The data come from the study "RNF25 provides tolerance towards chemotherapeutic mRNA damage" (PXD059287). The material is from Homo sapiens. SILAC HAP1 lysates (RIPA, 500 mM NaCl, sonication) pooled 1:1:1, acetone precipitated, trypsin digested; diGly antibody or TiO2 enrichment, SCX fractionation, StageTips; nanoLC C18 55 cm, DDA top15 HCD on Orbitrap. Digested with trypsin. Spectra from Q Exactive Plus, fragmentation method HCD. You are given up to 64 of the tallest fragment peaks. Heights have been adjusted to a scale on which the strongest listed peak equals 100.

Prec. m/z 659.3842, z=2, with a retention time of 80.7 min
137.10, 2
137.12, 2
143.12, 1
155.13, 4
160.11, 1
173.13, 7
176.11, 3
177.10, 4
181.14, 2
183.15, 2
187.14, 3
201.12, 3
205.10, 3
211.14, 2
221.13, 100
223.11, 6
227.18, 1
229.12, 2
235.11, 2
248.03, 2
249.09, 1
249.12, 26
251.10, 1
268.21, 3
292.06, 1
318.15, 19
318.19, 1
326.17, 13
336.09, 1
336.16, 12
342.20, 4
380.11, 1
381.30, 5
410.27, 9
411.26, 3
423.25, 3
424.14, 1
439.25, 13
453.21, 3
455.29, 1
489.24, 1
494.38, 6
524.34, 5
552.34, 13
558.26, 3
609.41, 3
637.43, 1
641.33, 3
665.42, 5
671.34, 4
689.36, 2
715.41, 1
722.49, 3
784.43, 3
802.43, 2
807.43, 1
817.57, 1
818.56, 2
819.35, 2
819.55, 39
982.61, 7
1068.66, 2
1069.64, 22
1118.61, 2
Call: TFSYPLDLLLK[+8.0142] 99%
Modifications: a heavy SILAC label on K11 | Molecular formula: C58[13C]6H100N10[15N]2O17 | Mass error: +5.1 ppm | Explained intensity: 80% | Bond coverage: 9 of 10 | From protein: Trafficking protein particle complex subunit 4 (TRAPPC4, Q9Y296) | Precursor neutral mass: 1316.754 Da | Residues the ladder does not order: T1-F2
Annotation:
137.10, 2 (?)
137.12, 2 (y1-H2O)
143.12, 1 (?)
155.13, 4 (y1)
160.11, 1 (?)
173.13, 7 (?)
176.11, 3 (?)
177.10, 4 (?)
181.14, 2 (?)
183.15, 2 (internal PL-CO)
187.14, 3 (?)
201.12, 3 (internal LD-CO)
205.10, 3 (?)
211.14, 2 (internal PL)
221.13, 100 (a2)
223.11, 6 (internal SY-CO)
227.18, 1 (internal LL)
229.12, 2 (internal LD)
235.11, 2 (internal FS)
248.03, 2 (?)
249.09, 1 (?)
249.12, 26 (b2)
251.10, 1 (internal SY)
268.21, 3 (y2)
292.06, 1 (?)
318.15, 19 (b3-H2O)
318.19, 1 (?)
326.17, 13 (internal PLD)
336.09, 1 (?)
336.16, 12 (b3)
342.20, 4 (internal LDL)
380.11, 1 (?)
381.30, 5 (y3)
410.27, 9 (y7++)
411.26, 3 (?)
423.25, 3 (?)
424.14, 1 (?)
439.25, 13 (internal PLDL)
453.21, 3 (?)
455.29, 1 (internal LDLL)
489.24, 1 (internal YPLD)
494.38, 6 (y4)
524.34, 5 (?)
552.34, 13 (internal PLDLL)
558.26, 3 (?)
609.41, 3 (y5)
637.43, 1 (?)
641.33, 3 (?)
665.42, 5 (internal PLDLLL)
671.34, 4 (?)
689.36, 2 (?)
715.41, 1 (?)
722.49, 3 (y6)
784.43, 3 (?)
802.43, 2 (?)
807.43, 1 (?)
817.57, 1 (?)
818.56, 2 (?)
819.35, 2 (?)
819.55, 39 (y7)
982.61, 7 (y8)
1068.66, 2 (?)
1069.64, 22 (y9)
1118.61, 2 (?)